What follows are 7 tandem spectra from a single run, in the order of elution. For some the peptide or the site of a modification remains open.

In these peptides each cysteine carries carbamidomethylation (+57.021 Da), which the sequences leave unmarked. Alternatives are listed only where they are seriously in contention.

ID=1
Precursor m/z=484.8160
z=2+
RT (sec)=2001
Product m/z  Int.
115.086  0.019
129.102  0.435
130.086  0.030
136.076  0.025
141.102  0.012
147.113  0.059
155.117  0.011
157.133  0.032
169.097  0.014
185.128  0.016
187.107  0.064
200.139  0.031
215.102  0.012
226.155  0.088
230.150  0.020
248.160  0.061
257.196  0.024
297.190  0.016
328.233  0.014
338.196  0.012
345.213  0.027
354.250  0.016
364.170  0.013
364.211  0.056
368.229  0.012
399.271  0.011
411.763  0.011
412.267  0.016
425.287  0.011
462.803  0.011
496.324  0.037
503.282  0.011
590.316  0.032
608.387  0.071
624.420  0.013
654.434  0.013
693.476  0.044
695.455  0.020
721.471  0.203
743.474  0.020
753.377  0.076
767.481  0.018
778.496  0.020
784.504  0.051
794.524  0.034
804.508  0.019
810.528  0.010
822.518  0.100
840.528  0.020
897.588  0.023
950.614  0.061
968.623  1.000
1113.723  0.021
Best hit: KPKAAKPKT
Match probability: 95%
Mass error: -0.4 ppm
Share of listed intensity explained: 55%
Annotation: b2 (226.155), y2-H2O (230.150), y2 (248.160), internal-PKA (297.190), y3 (345.213), b3 (354.250), internal-PKAA (368.229), internal-KAAK (399.271), y8-H2O++ (411.763), b4 (425.287), b5 (496.324), b6 (624.420), a7 (693.476), b7 (721.471), y7 (743.474), y8-H2O (822.518), y8 (840.528), parent (968.623)
Another precursor seems to contribute: ALARPVLTK [z=2] - y1 (147.113), b2 (185.128), b4 (412.267), b6 (608.387), y7 (784.504), y8 (897.588)

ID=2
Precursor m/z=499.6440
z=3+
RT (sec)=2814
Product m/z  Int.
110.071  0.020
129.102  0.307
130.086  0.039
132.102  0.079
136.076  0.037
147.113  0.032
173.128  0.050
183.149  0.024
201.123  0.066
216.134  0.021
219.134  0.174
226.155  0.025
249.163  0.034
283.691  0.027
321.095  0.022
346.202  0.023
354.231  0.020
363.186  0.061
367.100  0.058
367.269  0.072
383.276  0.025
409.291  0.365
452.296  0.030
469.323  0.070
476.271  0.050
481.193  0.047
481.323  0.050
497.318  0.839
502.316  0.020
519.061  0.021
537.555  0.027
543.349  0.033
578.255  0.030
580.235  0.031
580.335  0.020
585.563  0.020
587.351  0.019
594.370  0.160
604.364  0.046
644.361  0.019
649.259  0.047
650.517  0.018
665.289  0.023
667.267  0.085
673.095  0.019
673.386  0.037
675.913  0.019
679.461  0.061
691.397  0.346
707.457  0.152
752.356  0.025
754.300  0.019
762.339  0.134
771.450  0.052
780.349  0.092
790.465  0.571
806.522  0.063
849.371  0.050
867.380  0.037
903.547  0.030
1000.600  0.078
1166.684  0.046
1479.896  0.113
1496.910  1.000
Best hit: RLLNPLVSKISEK
Match probability: 99%
Mass error: +1.0 ppm
Share of listed intensity explained: 67%
Annotation: y1-H2O (129.102), y1-NH3 (130.086), y1 (147.113), internal-IS-CO (173.128), internal-IS (201.123), internal-SK (216.134), b4++ (249.163), y6++ (346.202), b6++ (354.231), y3 (363.186), b3 (383.276), a4 (469.323), y4 (476.271), b4 (497.318), b5 (594.370), y5 (604.364), y6-H2O (673.386), b12++ (675.913), a6 (679.461), y6 (691.397), b6 (707.457), y7 (790.465), b7 (806.522), y8 (903.547), y9 (1000.600), parent (1496.910)

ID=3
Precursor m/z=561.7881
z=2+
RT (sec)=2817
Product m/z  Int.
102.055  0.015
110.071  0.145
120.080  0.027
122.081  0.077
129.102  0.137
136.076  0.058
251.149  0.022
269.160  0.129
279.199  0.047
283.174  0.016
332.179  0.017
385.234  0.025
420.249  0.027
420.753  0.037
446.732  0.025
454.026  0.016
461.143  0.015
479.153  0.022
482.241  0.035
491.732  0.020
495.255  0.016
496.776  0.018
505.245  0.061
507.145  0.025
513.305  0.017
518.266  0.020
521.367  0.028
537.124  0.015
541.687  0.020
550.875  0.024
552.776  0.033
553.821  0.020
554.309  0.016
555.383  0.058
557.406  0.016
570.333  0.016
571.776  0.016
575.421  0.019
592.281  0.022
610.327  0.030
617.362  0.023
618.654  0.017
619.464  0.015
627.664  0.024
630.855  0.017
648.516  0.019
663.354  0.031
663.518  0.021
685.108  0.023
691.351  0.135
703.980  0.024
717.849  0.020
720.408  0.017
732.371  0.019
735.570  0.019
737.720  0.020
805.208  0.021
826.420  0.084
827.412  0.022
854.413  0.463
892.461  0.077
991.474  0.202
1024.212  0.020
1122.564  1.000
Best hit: SRFSNVYHL
Match probability: 90%
Mass error: -0.1 ppm
Share of listed intensity explained: 64%
Annotation: immonium H (110.071), immonium F (120.080), immonium Y (136.076), y2-H2O (251.149), y2 (269.160), y8++ (518.266), parent-H2O++ (552.776), b5 (592.281), a6 (663.354), b6 (691.351), y6 (732.371), a7 (826.420), b7 (854.413), b8 (991.474), parent (1122.564)

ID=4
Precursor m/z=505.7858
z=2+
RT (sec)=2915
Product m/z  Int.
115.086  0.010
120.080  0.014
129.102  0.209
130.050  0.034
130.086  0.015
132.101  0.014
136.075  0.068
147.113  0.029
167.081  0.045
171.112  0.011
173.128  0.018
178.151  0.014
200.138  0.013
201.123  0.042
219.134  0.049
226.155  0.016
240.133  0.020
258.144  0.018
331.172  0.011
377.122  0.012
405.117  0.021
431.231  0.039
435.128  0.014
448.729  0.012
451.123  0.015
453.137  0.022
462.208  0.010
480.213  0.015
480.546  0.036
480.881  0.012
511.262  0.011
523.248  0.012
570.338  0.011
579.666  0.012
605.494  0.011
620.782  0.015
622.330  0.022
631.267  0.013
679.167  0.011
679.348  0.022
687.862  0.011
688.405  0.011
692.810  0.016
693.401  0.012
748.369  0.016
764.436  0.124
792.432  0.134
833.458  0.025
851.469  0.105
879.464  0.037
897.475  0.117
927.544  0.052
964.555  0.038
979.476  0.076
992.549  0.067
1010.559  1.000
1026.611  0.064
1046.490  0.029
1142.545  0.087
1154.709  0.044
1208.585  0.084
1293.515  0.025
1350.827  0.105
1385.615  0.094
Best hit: unknown

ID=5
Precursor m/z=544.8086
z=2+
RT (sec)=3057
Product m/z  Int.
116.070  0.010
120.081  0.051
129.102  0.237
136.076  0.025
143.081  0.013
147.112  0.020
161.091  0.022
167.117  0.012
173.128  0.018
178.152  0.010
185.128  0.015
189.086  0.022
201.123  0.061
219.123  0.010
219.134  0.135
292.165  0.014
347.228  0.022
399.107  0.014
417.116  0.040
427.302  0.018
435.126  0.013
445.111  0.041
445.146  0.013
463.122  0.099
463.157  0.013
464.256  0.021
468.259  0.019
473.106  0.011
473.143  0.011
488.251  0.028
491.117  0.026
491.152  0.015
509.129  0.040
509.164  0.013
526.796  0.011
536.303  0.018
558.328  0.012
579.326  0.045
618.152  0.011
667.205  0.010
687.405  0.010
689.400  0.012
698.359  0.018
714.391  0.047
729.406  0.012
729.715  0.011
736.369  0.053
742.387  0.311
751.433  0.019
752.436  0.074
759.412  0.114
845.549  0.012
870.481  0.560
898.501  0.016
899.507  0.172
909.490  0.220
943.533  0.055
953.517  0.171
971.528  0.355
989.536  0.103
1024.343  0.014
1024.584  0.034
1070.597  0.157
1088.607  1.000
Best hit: unassigned

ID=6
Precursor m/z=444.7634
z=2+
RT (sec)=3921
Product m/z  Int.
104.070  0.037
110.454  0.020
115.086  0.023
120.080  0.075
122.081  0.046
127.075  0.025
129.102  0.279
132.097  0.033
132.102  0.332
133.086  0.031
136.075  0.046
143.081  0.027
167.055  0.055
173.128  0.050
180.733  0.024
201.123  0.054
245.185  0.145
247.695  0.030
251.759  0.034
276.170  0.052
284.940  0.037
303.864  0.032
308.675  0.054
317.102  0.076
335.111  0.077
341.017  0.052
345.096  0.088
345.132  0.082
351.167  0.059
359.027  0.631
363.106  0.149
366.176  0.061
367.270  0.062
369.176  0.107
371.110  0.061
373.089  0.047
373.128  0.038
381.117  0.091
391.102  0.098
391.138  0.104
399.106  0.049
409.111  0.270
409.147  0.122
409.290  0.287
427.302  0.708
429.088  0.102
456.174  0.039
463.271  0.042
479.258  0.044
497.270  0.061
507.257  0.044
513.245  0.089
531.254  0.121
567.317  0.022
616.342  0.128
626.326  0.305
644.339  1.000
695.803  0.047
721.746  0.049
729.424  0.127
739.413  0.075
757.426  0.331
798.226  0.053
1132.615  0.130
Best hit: no confident match

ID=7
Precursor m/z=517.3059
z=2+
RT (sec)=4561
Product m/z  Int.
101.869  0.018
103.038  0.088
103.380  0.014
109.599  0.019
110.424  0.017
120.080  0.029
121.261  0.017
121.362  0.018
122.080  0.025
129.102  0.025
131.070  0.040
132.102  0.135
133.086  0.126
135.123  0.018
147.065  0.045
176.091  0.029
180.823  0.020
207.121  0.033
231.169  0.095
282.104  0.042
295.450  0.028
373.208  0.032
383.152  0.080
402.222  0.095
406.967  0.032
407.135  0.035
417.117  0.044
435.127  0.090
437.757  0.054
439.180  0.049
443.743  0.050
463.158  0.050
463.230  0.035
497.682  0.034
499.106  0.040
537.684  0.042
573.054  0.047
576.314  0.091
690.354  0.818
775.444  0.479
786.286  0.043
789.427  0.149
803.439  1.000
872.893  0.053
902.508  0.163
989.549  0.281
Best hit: LPDHINIVL
Match probability: 90%
Mass error: +0.5 ppm
Share of listed intensity explained: 61%
Annotation: y1 (132.102), y2 (231.169), b7++ (402.222), b4 (463.230), b5 (576.314), b6 (690.354), a7 (775.444), b7 (803.439), b8 (902.508)

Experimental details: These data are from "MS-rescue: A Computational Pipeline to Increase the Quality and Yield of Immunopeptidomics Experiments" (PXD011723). Organism(s): Homo sapiens. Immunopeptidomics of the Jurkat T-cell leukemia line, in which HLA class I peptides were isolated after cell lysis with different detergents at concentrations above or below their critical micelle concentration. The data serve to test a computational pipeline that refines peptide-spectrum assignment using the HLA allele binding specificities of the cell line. Data were acquired on peptides that had not been treated with a protease. Measurements were performed with Orbitrap Fusion Lumos as the instrument.